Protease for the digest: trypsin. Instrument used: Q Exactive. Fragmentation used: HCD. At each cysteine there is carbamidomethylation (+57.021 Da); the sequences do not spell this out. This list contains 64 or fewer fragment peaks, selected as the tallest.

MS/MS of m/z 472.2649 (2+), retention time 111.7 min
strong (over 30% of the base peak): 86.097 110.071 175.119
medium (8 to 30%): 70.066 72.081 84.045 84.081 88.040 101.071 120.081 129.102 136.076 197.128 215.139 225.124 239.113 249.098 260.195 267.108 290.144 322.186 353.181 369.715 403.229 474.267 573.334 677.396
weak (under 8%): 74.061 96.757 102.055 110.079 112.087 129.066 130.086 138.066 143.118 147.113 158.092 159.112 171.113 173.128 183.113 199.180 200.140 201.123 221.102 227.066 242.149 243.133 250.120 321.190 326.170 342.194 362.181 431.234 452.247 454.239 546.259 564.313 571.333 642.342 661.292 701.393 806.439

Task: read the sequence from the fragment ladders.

The neutral mass of the precursor (m/z 472.2649, 2+) is 942.515 Da.

From a start of water plus a proton (19.018), the y ions read from the C-terminal end:
y1 175.119: +156.101 = R
y2 290.144: +115.025 = D
y3 403.229: +113.085 = L/I
y4 474.267: +71.038 = A
y5 573.334: +99.067 = V
y6 701.393: +128.059 = Q
Whole peptide (MH+) minus the last y ion: 242.13 = a gap, perhaps E + L/I, or K + N

What the steps support is (242.13 Da)QVALDR; they leave the rest open. Mass does not tell L from I, so L stands for either.

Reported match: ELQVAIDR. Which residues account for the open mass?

EL weighs 242.127, for the gap of 242.13.
Peptide mass: 942.513 Da (calculated).

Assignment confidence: confident, 99%
Assignments: imm. V at 72.081, imm. E-H2O at 84.045, imm. L/I at 86.097, imm. D at 88.040, imm. Q at 101.071, a1 at 102.055, imm. R-NH3 at 112.087, y1-NH3 at 158.092, y1 at 175.119, a2 at 215.139, b2-H2O at 225.124, b2 at 243.133, y2 at 290.144, y6-H2O++ at 342.194, b3-H2O at 353.181, y3 at 403.229, b4-H2O at 452.247, y4 at 474.267, y5 at 573.334, y6 at 701.393
Likely co-fragmented peptide: KLDGLDLDDQQR (3+), giving y3 at 431.234, y4 at 546.259, b6 at 642.342, y5 at 661.292